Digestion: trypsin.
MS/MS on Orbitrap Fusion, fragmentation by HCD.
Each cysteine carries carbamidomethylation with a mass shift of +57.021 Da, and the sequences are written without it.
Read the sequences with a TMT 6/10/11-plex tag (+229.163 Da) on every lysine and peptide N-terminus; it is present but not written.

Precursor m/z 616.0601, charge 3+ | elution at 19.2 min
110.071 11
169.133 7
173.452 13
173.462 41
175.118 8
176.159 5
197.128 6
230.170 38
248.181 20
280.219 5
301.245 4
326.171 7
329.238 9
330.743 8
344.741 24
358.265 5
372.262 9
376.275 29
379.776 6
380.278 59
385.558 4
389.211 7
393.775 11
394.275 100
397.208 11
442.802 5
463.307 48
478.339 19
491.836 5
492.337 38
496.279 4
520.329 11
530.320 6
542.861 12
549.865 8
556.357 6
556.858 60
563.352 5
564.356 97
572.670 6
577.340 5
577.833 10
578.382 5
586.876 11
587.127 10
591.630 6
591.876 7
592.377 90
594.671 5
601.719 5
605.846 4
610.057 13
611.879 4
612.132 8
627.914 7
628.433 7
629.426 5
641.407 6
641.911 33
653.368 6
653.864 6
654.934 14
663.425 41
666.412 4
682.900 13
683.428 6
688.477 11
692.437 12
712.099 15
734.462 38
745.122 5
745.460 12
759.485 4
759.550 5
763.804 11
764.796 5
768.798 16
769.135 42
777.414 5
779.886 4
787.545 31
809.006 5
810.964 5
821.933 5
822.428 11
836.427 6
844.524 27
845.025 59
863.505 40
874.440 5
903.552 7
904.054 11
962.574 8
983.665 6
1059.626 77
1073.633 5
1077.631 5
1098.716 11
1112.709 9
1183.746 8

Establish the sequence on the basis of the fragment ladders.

The precursor at m/z 616.0601, charge 3+, has a neutral mass of 1845.158 Da.

With water plus a proton (19.018) as the starting point, the y ladder from the C-terminus reads:
y1 376.275: +357.257 = K(+229.16)
y2 463.307: +87.032 = S
y3 564.356: +101.049 = T
y4 663.425: +99.069 = V
y5 734.462: +71.037 = A
y6 863.505: +129.043 = E
y7 962.574: +99.069 = V
y8 1059.626: +97.052 = P
From the last y ion to the intact peptide (MH+): 786.54 = an unread stretch

b series, read from the N-terminus, beginning at a proton (1.007):
b2 688.477: +687.470 = perhaps K(+229.16) + T, after taking off the terminal +229.16 (order unknown)
b3 787.545: +99.068 = V
b5 983.665: +196.120 = perhaps P + V (order unknown)
b6 1112.709: +129.044 = E
b7 1183.746: +71.037 = A

So far the sequence reads (687.470 Da)VPVEAVTSK, with masses in place of the unread parts.

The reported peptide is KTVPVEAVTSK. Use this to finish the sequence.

The gap of 687.470 is [TMT6plex]-K[TMT6plex]T, calculated 687.469.
Whole peptide: calculated 1845.154 Da, measured 1845.158.

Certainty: 99%
Fragment assignments:
376.275 y1
463.307 y2
564.356 y3
663.425 y4
734.462 y5
863.505 y6
962.574 y7
1059.626 y8
530.320 y8^2
688.477 b2
344.741 b2^2
787.545 b3
394.275 b3^2
442.802 b4^2
983.665 b5
492.337 b5^2
1112.709 b6
556.858 b6^2
1183.746 b7
592.377 b7^2
641.911 b8^2
692.437 b9^2
358.265 y1-18
683.428 b9-18^2
759.550 a3
610.057 precursor-18^3
169.133 VP-28 internal
197.128 VP internal
326.171 PVE internal
397.208 PVEA internal
496.279 PVEAV internal
230.170 tag ion